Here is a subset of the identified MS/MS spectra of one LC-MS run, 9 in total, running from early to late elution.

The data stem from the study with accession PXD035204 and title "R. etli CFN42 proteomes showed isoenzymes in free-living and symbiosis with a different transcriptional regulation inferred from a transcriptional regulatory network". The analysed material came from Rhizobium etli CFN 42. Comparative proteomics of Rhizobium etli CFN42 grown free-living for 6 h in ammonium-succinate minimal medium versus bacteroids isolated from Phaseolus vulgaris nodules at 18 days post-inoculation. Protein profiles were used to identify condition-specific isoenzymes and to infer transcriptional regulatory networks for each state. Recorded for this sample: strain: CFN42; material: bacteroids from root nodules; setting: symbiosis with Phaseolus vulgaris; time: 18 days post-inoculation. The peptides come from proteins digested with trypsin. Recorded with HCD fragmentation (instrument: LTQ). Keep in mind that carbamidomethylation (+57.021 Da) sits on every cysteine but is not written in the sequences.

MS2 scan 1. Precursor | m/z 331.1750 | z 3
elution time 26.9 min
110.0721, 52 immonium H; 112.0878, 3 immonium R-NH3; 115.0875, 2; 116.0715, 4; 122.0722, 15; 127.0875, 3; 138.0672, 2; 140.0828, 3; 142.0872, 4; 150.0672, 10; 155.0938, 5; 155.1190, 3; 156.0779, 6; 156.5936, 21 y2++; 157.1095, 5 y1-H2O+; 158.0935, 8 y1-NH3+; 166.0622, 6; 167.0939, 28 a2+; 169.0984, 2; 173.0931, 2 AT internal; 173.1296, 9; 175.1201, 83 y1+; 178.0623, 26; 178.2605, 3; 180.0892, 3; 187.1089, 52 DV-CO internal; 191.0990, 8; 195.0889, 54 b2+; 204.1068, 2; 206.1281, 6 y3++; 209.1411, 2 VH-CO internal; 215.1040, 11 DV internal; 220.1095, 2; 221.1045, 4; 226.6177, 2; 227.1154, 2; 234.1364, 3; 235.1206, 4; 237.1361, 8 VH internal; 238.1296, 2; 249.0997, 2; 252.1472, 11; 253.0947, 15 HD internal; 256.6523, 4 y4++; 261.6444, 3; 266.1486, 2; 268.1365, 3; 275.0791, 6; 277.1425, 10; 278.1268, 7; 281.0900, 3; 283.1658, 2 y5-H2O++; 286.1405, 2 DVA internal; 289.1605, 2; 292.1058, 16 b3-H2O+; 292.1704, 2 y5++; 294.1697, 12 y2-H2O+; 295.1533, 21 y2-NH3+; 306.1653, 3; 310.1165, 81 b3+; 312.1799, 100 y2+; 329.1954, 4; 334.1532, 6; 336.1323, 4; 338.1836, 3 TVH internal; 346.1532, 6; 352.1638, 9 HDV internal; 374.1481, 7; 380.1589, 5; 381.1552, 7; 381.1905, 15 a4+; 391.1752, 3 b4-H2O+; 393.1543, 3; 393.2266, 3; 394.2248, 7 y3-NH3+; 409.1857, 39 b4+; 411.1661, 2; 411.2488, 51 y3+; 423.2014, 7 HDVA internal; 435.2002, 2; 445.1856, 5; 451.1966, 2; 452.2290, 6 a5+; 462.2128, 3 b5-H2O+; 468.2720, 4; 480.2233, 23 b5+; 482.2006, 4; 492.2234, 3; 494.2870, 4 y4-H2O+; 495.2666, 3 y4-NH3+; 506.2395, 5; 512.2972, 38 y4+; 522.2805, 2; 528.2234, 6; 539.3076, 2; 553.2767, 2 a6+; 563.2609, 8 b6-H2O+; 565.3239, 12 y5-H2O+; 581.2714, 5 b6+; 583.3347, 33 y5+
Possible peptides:
1. GHDVATVHR, almost certain, 99%
PTMs: none; Monoisotopic mass: 990.4995 Da; Mass error: +3.7 ppm; Source protein: Glutamine-dependent NAD(+) synthetase (nadE, Q2K7N5); Taxon: Rhizobium etli; Precursor neutral mass: 990.503 Da; Order not shown by the fragments: G1-H2

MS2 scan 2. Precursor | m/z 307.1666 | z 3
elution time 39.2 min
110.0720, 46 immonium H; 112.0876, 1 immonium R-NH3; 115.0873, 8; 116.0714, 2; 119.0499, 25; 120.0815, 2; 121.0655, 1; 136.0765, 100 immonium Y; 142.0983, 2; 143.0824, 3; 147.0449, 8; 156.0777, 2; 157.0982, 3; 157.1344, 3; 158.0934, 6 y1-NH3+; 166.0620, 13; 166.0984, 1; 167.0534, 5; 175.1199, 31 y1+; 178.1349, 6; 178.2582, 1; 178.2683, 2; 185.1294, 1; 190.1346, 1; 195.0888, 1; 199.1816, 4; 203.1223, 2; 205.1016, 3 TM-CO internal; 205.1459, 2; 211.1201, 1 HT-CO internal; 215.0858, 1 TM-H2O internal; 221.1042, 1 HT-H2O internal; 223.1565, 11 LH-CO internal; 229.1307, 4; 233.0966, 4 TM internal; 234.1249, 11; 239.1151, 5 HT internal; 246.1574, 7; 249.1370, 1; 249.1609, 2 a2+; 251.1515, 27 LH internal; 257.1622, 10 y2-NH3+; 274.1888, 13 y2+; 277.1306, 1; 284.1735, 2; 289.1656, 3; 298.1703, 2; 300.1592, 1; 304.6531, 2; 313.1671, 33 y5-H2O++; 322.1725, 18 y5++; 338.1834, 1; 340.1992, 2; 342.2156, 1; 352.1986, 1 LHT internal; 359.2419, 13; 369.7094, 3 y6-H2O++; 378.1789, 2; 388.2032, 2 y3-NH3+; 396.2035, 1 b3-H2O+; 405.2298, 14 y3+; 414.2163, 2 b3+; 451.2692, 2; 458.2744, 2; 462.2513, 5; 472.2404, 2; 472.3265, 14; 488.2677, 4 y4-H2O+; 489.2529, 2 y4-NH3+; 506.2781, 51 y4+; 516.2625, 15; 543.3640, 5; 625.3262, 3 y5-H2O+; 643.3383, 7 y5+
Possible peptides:
1. YLHTMVR, almost certain, 99%
PTMs: none; Monoisotopic mass: 918.4746 Da; Mass error: +3.7 ppm; Source protein: lactoylglutathione lyase (gloA, Q2K914); Taxon: Rhizobium etli; Precursor neutral mass: 918.478 Da; Order not shown by the fragments: Y1-L2

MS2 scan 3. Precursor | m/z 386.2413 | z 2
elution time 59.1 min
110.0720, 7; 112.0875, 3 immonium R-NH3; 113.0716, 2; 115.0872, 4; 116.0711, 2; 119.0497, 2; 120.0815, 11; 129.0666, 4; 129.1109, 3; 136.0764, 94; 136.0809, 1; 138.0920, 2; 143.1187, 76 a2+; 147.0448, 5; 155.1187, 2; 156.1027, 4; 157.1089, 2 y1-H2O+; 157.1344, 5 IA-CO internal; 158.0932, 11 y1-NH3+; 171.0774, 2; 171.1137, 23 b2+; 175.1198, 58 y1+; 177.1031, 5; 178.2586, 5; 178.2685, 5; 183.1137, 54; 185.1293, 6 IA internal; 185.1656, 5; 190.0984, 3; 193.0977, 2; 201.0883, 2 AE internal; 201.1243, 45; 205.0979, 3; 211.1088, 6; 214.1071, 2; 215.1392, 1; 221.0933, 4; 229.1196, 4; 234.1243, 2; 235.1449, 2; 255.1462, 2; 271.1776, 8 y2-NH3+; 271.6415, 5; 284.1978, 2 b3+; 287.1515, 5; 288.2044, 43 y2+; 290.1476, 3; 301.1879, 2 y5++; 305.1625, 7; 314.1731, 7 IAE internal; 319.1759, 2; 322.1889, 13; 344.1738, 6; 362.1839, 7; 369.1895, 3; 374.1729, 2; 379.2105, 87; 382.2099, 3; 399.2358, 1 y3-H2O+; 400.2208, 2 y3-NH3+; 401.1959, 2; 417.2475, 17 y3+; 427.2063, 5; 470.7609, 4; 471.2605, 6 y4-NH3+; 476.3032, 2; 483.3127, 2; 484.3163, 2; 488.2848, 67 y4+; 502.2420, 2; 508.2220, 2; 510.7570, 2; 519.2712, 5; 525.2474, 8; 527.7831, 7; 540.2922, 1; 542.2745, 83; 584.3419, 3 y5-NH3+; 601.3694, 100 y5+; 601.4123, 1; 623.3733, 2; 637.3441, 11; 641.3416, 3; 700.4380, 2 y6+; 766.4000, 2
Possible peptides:
1. AVIAEIR, almost certain, 99%
PTMs: none; Monoisotopic mass: 770.4650 Da; Mass error: +3.9 ppm; Source protein: Beta-1,2-glucan production associated transmembrane protein (ndvB, Q2K345); Taxon: Rhizobium etli; Precursor neutral mass: 770.468 Da; Order not shown by the fragments: none

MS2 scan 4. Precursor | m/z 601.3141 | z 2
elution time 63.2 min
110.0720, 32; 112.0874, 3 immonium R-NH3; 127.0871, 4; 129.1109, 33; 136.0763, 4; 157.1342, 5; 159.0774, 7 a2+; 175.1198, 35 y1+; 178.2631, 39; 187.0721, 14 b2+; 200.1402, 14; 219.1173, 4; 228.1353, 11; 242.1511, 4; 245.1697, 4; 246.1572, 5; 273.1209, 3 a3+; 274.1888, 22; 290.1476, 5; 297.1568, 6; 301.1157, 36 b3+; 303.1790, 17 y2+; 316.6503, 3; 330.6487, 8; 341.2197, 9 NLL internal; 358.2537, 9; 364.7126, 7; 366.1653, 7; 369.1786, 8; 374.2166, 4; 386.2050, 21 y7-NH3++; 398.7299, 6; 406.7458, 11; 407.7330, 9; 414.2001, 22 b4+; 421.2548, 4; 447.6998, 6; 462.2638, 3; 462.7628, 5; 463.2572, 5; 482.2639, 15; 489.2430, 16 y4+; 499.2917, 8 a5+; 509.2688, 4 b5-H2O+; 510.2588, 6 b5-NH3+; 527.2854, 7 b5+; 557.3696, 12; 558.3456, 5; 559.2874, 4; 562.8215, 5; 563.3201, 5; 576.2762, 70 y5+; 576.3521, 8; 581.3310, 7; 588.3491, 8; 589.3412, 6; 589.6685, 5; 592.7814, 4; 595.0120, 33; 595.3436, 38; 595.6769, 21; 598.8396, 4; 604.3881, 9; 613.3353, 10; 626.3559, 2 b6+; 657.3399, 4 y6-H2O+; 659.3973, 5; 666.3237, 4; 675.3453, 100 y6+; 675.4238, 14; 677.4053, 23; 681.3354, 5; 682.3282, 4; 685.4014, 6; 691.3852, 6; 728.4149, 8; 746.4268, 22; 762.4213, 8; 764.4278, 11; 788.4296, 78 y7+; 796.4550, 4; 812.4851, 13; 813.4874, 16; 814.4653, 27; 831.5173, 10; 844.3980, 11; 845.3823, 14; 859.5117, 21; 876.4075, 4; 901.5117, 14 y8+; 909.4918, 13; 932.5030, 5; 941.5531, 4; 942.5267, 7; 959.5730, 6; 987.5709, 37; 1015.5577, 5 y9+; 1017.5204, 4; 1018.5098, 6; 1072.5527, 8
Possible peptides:
1. GENLLVSGEQR, almost certain, 99%
PTMs: none; Monoisotopic mass: 1200.6099 Da; Mass error: +3.1 ppm; Source protein: ABC transporter, ATP-binding protein (RHE_CH04031, Q2K311); Taxon: Rhizobium etli; Precursor neutral mass: 1200.614 Da; Order not shown by the fragments: G1-E2, G8-E9

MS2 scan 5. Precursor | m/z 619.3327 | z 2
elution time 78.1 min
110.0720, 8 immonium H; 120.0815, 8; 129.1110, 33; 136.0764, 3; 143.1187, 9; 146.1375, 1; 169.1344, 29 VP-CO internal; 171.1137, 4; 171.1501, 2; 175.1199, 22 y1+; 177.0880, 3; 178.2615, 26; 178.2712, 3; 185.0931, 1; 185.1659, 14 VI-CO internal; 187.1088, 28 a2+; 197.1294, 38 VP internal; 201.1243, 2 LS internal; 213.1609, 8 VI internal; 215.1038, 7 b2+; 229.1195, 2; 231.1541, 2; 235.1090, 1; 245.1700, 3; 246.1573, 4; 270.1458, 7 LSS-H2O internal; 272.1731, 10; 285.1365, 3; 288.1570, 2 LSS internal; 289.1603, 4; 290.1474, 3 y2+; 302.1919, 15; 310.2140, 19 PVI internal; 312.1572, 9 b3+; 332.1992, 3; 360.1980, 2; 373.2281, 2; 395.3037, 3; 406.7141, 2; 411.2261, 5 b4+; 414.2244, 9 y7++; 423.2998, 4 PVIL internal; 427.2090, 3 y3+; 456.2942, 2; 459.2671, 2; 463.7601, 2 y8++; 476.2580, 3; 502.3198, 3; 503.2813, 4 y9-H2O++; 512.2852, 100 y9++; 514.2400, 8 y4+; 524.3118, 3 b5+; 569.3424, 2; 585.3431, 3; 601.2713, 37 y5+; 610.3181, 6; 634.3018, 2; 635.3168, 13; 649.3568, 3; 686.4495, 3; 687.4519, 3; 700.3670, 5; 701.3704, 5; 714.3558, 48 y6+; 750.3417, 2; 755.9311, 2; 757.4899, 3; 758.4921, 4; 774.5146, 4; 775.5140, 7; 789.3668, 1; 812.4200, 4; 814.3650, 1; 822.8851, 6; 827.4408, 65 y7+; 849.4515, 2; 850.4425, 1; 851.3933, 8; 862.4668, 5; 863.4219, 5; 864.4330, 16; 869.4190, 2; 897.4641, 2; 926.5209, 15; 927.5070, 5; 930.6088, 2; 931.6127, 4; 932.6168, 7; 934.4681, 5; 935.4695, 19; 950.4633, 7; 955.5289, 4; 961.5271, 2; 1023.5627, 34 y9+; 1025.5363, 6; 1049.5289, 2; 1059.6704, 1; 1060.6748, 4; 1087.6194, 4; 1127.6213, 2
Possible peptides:
1. DVPVILSSHDR, almost certain, 99%
PTMs: none; Monoisotopic mass: 1236.6463 Da; Mass error: +3.7 ppm; Source protein: Probable ABC transporter, ATP-binding protein (RHE_CH01179, Q2KB02); Taxon: Rhizobium etli; Precursor neutral mass: 1236.651 Da; Order not shown by the fragments: D1-V2

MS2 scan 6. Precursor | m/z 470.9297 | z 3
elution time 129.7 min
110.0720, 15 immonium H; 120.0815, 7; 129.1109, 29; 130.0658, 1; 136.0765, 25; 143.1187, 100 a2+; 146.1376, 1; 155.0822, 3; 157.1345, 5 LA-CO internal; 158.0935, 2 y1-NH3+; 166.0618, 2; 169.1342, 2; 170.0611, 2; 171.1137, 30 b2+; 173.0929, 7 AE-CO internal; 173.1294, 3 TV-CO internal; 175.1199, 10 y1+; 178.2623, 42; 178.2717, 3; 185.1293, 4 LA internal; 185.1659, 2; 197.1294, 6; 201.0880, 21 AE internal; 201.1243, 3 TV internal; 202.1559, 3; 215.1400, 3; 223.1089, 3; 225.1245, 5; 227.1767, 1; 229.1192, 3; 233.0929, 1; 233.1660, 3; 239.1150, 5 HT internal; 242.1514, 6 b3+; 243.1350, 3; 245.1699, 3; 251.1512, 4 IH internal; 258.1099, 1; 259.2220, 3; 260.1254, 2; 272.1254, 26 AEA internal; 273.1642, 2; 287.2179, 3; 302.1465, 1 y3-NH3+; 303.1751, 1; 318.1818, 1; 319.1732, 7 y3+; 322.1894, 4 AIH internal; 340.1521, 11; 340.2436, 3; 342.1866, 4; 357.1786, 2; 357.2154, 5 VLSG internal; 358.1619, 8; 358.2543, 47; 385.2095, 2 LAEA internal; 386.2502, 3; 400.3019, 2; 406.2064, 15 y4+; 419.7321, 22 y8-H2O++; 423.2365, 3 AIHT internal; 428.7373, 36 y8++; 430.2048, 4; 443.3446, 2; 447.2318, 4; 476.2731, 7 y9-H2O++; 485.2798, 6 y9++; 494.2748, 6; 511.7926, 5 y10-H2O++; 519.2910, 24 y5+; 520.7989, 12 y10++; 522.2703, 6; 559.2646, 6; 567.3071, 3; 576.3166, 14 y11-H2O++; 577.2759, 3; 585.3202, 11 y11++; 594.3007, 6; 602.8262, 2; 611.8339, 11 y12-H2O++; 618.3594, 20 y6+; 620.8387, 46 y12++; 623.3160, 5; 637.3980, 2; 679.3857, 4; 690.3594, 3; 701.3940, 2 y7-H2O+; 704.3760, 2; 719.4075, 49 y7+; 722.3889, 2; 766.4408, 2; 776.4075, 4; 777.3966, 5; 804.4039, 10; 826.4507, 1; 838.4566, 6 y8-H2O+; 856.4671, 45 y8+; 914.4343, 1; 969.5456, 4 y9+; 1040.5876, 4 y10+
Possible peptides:
1. GLAEAIHTVLSGSR, almost certain, 99%
PTMs: none; Monoisotopic mass: 1409.7627 Da; Mass error: +3.3 ppm; Source protein: Probable two-component response regulator protein (RHE_CH01734, Q2K9F7); Taxon: Rhizobium etli; Precursor neutral mass: 1409.767 Da; Order not shown by the fragments: G1-L2, G12-S13

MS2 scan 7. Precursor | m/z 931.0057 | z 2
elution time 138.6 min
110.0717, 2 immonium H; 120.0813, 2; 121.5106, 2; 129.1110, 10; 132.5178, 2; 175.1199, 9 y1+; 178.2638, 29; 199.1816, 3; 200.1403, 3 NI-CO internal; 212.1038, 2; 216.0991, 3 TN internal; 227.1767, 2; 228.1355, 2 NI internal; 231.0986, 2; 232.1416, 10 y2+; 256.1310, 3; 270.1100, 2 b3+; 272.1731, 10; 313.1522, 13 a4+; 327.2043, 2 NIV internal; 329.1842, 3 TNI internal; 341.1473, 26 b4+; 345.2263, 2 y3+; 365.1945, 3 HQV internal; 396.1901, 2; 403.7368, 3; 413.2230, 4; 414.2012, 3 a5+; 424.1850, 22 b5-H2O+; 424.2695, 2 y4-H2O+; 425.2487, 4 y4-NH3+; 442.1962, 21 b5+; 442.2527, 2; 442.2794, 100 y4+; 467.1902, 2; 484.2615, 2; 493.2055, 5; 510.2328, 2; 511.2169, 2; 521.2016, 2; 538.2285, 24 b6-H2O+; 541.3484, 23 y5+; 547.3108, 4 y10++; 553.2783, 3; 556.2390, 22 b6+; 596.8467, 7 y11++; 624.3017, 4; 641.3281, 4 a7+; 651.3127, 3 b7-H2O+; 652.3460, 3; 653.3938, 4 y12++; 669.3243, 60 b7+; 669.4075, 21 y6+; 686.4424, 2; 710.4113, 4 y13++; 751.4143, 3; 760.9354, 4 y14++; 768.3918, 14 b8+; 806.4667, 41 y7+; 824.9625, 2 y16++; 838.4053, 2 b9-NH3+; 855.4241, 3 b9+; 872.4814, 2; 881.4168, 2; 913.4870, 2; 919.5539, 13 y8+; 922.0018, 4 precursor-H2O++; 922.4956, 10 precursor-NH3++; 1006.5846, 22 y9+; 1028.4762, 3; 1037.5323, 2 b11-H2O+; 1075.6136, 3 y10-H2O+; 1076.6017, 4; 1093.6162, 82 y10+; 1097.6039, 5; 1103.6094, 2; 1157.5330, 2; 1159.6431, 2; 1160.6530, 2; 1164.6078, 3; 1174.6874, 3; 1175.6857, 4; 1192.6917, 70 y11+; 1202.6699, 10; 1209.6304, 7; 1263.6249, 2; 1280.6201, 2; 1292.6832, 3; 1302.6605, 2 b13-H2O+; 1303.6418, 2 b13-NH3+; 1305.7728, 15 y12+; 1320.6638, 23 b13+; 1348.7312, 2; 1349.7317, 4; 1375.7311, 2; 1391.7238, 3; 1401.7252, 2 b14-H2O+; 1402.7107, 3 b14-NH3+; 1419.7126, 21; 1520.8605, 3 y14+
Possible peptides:
1. (-17.03)-QTGATNIVSSLHQVPIGR, almost certain, 99%
PTMs: cyclisation to pyroglutamate on the N-terminus; Monoisotopic mass: 1859.9854 Da; Mass error: +6.2 ppm; Source protein: Mannonate dehydratase (uxuAb, Q2K1T3); Taxon: Rhizobium etli; Precursor neutral mass: 1859.997 Da; Order not shown by the fragments: Q1-T2

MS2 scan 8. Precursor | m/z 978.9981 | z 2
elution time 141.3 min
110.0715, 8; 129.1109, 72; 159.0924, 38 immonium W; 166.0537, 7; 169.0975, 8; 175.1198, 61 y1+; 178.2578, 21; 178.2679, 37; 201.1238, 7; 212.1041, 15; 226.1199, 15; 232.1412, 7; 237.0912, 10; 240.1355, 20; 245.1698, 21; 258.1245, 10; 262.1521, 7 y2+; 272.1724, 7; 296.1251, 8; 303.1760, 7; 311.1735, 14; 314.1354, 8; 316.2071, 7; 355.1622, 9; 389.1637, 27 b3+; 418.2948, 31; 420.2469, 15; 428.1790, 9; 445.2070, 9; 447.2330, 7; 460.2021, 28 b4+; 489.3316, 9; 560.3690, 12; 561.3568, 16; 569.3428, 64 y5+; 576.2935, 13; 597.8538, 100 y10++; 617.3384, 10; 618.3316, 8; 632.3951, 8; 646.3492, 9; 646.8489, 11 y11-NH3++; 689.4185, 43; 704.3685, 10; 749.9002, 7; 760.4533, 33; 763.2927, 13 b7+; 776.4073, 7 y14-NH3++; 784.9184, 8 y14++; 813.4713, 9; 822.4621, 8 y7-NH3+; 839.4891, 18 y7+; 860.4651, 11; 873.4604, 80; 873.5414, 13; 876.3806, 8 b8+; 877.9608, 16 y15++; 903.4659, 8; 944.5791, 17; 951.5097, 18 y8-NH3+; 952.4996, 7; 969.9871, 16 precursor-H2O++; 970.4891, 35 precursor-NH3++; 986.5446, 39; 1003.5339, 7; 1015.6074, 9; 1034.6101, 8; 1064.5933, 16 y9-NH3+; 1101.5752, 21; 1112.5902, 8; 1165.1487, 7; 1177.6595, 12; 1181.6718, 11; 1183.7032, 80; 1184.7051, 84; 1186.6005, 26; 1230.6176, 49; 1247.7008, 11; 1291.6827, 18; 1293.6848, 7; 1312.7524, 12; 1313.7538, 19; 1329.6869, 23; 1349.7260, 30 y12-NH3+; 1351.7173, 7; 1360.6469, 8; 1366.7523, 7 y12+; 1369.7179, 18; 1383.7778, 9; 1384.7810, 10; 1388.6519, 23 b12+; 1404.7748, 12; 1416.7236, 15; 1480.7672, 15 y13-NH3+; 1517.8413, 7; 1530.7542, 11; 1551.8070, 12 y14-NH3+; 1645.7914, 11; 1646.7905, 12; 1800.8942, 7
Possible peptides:
1. MAWAMGDIIENRPPLSR, almost certain, 99%
PTMs: none; Monoisotopic mass: 1955.9710 Da; Mass error: +5.5 ppm; Source protein: Probable oxidoreductase protein (RHE_CH03925, Q2K3B6); Taxon: Rhizobium etli; Precursor neutral mass: 1955.982 Da; Order not shown by the fragments: M1-A2, G6-D7, I9-E10, N11-R12, P13-L15

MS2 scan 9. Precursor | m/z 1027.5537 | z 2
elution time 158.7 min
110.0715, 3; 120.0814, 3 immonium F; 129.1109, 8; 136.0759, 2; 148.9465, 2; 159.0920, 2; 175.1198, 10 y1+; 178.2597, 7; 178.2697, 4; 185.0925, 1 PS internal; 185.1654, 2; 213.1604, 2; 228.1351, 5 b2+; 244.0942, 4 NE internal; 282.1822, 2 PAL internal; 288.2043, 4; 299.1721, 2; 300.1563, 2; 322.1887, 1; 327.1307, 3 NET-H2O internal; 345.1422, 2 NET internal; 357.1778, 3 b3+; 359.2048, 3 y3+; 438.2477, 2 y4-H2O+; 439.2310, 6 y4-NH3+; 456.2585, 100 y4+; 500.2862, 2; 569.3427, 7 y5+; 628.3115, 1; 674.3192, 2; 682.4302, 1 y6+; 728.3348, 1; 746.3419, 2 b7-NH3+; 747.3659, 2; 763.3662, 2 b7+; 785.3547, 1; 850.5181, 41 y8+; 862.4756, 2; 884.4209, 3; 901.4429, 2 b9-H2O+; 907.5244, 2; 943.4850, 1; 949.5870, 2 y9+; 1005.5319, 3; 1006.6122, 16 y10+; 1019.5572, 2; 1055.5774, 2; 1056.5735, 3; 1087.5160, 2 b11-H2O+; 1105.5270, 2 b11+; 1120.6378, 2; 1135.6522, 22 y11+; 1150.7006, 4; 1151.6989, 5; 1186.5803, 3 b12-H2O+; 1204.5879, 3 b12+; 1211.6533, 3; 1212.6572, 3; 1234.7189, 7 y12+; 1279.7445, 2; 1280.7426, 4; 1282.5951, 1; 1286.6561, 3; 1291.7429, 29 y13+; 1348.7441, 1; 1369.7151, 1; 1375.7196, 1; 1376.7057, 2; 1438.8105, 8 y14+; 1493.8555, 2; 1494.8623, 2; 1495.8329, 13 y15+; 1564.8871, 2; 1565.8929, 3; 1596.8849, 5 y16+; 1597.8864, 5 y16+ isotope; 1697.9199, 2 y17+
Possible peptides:
1. LNETTGFGVEGVPALIPPSR, almost certain, 99%
PTMs: none; Monoisotopic mass: 2053.0844 Da; Mass error: +4.1 ppm; Source protein: Phenylalanine-4-hydroxylase (phhA, Q2K9E9); Taxon: Rhizobium etli; Precursor neutral mass: 2053.093 Da; Order not shown by the fragments: L1-N2, P13-A14, P18-S19